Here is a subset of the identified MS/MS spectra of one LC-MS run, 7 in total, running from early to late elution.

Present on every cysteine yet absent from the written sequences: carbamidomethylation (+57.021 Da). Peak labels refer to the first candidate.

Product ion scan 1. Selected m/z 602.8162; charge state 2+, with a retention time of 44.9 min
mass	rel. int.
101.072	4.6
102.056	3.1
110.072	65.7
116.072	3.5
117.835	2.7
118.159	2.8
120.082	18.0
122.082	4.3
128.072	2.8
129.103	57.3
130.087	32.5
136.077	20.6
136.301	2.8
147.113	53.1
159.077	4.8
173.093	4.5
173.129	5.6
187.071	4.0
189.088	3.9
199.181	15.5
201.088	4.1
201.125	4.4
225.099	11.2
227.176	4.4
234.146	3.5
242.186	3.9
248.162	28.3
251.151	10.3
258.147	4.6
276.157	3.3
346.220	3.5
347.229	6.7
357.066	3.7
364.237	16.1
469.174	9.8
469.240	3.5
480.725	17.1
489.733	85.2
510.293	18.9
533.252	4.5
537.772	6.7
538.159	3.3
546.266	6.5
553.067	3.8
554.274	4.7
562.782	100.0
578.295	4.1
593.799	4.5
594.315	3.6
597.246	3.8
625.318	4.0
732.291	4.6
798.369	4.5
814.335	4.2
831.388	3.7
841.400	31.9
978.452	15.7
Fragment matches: 147.113 (y1 +K), 248.162 (y2 +T), 347.229 (y3 +V), 510.293 (y4 +Y), 625.318 (y5 +N(deam)), 841.400 (y7 +SE), 978.452 (y8 +H), 489.733 (y8(2+)), 546.266 (y9(2+) +L), 227.176 (b2 +LL), 364.237 (b3 +H), 129.103 (y1-H2O), 130.087 (y1-NH3), 480.725 (y8-H2O(2+)), 346.220 (b3-H2O), 199.181 (a2), 593.799 (prec-H2O(2+)), 173.129 (internal VT-CO), 201.125 (internal VT), 225.099 (internal HS), 251.151 (internal LH), 102.056 (immonium E), 110.072 (immonium H), 136.077 (immonium Y)
Hits: {"LLHSEN(deam)YVTK": "99%"}
Theoretical neutral mass: 1203.6136 Da
Bonds covered: 8 of 9
Taxon: Homo sapiens

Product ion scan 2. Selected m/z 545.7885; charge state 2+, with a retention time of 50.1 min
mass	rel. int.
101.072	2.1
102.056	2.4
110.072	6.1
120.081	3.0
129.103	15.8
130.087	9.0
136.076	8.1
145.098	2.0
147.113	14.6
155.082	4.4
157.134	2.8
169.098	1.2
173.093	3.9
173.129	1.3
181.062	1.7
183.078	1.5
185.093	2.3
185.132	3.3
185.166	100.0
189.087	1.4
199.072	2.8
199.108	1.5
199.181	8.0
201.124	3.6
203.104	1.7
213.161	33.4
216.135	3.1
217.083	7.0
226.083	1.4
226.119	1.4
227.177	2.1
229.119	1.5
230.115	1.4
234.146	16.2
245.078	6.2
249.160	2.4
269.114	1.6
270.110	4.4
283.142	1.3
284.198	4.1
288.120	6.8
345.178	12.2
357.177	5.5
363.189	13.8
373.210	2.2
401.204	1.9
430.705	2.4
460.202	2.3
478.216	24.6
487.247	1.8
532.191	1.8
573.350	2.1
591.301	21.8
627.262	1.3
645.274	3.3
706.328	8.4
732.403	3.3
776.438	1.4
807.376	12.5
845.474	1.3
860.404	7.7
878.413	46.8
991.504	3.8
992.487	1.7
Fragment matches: 147.113 (y1 +K), 234.146 (y2 +S), 363.189 (y3 +E), 478.216 (y4 +N(deam)), 591.301 (y5 +I), 706.328 (y6 +D), 807.376 (y7 +T), 878.413 (y8 +A), 991.504 (y9 +I), 213.161 (b2 +VI), 284.198 (b3 +A), 129.103 (y1-H2O), 130.087 (y1-NH3), 216.135 (y2-H2O), 345.178 (y3-H2O), 460.202 (y4-H2O), 860.404 (y8-H2O), 430.705 (y8-H2O(2+)), 487.247 (y9-H2O(2+)), 185.166 (a2), 145.098 (internal AT-CO), 155.082 (internal AT-H2O), 173.093 (internal AT), 189.087 (internal TD-CO), 199.072 (internal TD-H2O), 201.124 (internal DI-CO), 217.083 (internal TD), 229.119 (internal DI), 245.078 (internal N(deam)E), 270.110 (internal ATD-H2O), 288.120 (internal ATD), 401.204 (internal IATD), 102.056 (immonium E)
Hits: {"VIATDIN(deam)ESK": "99%"}
Theoretical neutral mass: 1089.5554 Da
Bonds covered: 9 of 9
Taxon: Homo sapiens

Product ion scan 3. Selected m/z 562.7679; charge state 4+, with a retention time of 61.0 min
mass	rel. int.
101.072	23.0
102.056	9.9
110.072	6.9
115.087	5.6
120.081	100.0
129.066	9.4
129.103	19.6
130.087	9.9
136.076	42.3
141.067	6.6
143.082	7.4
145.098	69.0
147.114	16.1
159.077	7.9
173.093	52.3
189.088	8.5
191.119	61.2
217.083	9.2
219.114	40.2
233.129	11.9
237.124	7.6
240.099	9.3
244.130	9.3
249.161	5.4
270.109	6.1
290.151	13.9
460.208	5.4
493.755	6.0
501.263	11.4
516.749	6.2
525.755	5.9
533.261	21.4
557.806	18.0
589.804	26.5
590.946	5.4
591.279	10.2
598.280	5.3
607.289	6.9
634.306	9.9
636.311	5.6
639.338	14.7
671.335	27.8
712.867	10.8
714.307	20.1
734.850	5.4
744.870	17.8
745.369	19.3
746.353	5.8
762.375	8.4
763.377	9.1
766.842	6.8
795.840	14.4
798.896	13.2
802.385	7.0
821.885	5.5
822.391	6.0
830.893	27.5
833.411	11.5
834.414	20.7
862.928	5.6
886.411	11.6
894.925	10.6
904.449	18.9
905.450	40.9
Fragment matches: 147.114 (y1 +K), 636.311 (y5), 533.261 (y9(2+)), 589.804 (y10(2+) +I), 671.335 (y11(2+) +Y), 744.870 (y12(2+) +F), 802.385 (y13(2+) +D), 830.893 (y14(2+) +G), 894.925 (y15(2+) +Q), 173.093 (b2 +TA), 244.130 (b3 +A), 460.208 (b5 +SE), 129.103 (y1-H2O), 130.087 (y1-NH3), 501.263 (y9-CH4SO(2+)), 557.806 (y10-CH4SO(2+)), 639.338 (y11-CH4SO(2+)), 712.867 (y12-CH4SO(2+)), 798.896 (y14-CH4SO(2+)), 821.885 (y14-H2O(2+)), 862.928 (y15-CH4SO(2+)), 886.411 (y15-NH3(2+)), 145.098 (a2), 115.087 (internal AA-CO), 141.067 (internal AS-H2O), 143.082 (internal AA), 159.077 (internal AS), 189.088 (internal SE-CO), 217.083 (internal SE), 101.072 (immonium Q), 102.056 (immonium E), 120.081 (immonium F), 136.076 (immonium Y), 745.369 (y12(2+) M+1), 822.391 (y14-H2O(2+) M+1)
Hits: {"TAASEQGDFYITGDRARM(ox)DK": "99%"}
Theoretical neutral mass: 2247.0226 Da
Bonds covered: 11 of 19
Taxon: Homo sapiens

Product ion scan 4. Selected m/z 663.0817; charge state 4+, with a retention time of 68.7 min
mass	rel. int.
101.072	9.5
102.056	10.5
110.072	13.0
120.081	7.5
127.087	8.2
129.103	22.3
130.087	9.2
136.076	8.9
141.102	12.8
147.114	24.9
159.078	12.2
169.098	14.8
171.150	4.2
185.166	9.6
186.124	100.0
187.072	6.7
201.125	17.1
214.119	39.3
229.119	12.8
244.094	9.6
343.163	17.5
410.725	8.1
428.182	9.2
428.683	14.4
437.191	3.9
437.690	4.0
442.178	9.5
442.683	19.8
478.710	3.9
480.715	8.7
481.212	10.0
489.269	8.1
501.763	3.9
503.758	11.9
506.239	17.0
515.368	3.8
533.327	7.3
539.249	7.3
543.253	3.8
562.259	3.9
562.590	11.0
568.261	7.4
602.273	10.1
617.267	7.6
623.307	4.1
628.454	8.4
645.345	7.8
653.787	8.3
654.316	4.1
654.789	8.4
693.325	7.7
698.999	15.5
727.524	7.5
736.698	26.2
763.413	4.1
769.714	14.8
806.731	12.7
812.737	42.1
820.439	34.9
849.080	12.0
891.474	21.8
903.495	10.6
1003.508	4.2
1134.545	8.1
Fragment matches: 147.114 (y1 +K), 533.327 (y4 +MRV), 763.413 (y6 +TE), 820.439 (y7 +G), 410.725 (y7(2+)), 891.474 (y8 +A), 1134.545 (y10 +DQ), 698.999 (y19(3+)), 736.698 (y20(3+) +L), 769.714 (y21(3+) +V), 812.737 (y22(3+) +E), 214.119 (b2 +NV), 343.163 (b3 +E), 129.103 (y1-H2O), 130.087 (y1-NH3), 645.345 (y5-NH3), 501.763 (y9-NH3(2+)), 623.307 (y11-NH3(2+)), 186.124 (a2), 159.078 (internal AS), 201.125 (internal VE-CO), 229.119 (internal VE), 244.094 (internal QD), 101.072 (immonium Q), 102.056 (immonium E)
Hits: {"NVEVLASRSNTSEQDQAGTEMRVK": "90%"}
Theoretical neutral mass: 2648.2824 Da
Bonds covered: 10 of 23
Taxon: Homo sapiens

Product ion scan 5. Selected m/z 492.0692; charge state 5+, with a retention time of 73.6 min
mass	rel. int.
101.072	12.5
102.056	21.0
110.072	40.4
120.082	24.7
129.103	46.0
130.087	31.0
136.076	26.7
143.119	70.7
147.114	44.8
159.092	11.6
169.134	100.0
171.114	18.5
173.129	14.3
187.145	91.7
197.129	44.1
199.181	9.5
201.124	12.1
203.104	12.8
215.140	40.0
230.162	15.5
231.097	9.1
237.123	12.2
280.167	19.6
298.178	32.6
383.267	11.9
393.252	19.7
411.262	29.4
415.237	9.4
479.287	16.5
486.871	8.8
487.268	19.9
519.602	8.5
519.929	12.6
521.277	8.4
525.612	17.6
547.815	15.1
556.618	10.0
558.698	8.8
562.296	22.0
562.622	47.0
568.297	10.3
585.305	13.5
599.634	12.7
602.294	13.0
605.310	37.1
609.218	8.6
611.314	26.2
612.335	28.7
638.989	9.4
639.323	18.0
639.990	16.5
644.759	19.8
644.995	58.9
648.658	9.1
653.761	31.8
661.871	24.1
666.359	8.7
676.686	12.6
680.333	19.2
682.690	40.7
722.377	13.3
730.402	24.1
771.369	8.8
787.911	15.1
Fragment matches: 147.114 (y1 +K), 230.162 (y3(2+) +RR), 479.287 (y8(2+)), 547.815 (y9(2+) +H), 612.335 (y10(2+) +E), 661.871 (y11(2+) +V), 730.402 (y12(2+) +H), 487.268 (y12(3+)), 787.911 (y13(2+) +D), 525.612 (y13(3+)), 568.297 (y14(3+) +Q), 611.314 (y15(3+) +E), 644.995 (y16(3+) +T), 682.690 (y17(3+) +L), 197.129 (b2 +PV), 298.178 (b3 +T), 411.262 (b4 +L), 129.103 (y1-H2O), 130.087 (y1-NH3), 280.167 (b3-H2O), 393.252 (b4-H2O), 169.134 (a2), 383.267 (a4), 173.129 (internal VT-CO), 187.145 (internal TL-CO), 201.124 (internal VT), 203.104 (internal TE-CO), 215.140 (internal TL), 231.097 (internal TE), 101.072 (immonium Q), 102.056 (immonium E), 110.072 (immonium H)
Hits: {"PVTLLTEQDHVEHNLAAERRK": "99%"}
Theoretical neutral mass: 2455.2932 Da
Bonds covered: 14 of 20
Taxon: Homo sapiens

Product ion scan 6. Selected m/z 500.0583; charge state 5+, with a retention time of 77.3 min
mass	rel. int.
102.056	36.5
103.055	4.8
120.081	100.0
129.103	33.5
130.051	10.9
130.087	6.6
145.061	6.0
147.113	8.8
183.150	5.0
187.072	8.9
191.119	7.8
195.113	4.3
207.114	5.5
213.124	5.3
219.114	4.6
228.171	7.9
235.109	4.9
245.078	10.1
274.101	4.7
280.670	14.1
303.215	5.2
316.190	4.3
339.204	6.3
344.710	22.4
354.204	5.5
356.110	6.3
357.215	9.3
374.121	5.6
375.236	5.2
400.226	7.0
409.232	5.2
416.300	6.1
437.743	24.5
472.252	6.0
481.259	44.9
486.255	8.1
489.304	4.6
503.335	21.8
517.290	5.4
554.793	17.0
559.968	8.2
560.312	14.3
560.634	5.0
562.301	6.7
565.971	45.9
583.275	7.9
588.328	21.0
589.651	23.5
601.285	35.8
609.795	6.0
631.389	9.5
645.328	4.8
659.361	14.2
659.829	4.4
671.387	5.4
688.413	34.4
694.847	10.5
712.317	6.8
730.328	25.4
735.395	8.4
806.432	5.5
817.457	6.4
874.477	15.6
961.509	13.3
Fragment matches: 147.113 (y1 +K), 303.215 (y2 +R), 416.300 (y3 +L), 503.335 (y4 +S), 631.389 (y5 +Q), 688.413 (y6 +G), 344.710 (y6(2+)), 817.457 (y7 +E), 409.232 (y7(2+)), 874.477 (y8 +G), 437.743 (y8(2+)), 961.509 (y9 +S), 481.259 (y9(2+)), 554.793 (y10(2+) +F), 565.971 (y16(3+)), 589.651 (y17(3+) +A), 228.171 (b2 +KV), 357.215 (b3 +E), 486.255 (b4 +E), 601.285 (b5 +D), 730.328 (b6 +E), 609.795 (b11(2+)), 694.847 (b13(2+) +VA), 129.103 (y1-H2O), 130.087 (y1-NH3), 671.387 (y6-NH3), 400.226 (y7-H2O(2+)), 472.252 (y9-H2O(2+)), 339.204 (b3-H2O), 583.275 (b5-H2O), 712.317 (b6-H2O), 145.061 (internal SG), 187.072 (internal GE), 191.119 (internal AF-CO), 207.114 (internal FS-CO), 219.114 (internal AF), 235.109 (internal FS), 245.078 (internal ED), 356.110 (internal EED-H2O), 374.121 (internal EED), 102.056 (immonium E), 120.081 (immonium F)
Hits: {"KVEEDEAGGRFVAFSGEGQSLRK": "99%"}
Theoretical neutral mass: 2495.2405 Da
Bonds covered: 17 of 22
Taxon: Homo sapiens

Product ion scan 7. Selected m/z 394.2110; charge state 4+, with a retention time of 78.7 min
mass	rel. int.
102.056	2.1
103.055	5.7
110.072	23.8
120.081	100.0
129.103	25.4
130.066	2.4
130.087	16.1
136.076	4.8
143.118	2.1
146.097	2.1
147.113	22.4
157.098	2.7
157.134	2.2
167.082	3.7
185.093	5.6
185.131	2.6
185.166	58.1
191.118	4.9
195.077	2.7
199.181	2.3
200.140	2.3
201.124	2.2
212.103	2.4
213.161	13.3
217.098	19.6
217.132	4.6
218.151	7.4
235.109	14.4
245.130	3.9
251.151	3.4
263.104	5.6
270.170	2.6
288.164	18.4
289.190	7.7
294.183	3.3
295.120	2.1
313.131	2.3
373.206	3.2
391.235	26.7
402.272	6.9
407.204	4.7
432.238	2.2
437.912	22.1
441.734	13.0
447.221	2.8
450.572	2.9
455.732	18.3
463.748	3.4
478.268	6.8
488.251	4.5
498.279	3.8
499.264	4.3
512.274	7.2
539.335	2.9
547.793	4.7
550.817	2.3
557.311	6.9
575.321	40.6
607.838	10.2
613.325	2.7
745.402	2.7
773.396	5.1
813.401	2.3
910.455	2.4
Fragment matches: 147.113 (y1 +K), 218.151 (y2 +A), 289.190 (y3 +A), 402.272 (y4 +L), 539.335 (y5 +H), 270.170 (y5(2+)), 550.817 (y9(2+)), 607.838 (y10(2+) +N), 437.912 (y11(3+) +P), 263.104 (b2 +FD), 129.103 (y1-H2O), 130.087 (y1-NH3), 200.140 (y2-H2O), 201.124 (y2-NH3), 235.109 (a2), 157.134 (internal LA-CO), 185.131 (internal LA), 212.103 (internal PN), 251.151 (internal LH), 773.396 (internal PNERYL), 102.056 (immonium E), 110.072 (immonium H), 120.081 (immonium F), 136.076 (immonium Y)
Hits: {"FDPNERYLHLAAK": "99%"}
Theoretical neutral mass: 1572.8049 Da
Bonds covered: 8 of 12
Taxon: Homo sapiens

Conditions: Source organism: Homo sapiens. Sample conditions: method: Q Exactive, LC-MS/MS. Protein digestion was performed with trypsin. For these spectra the fragmentation method was HCD.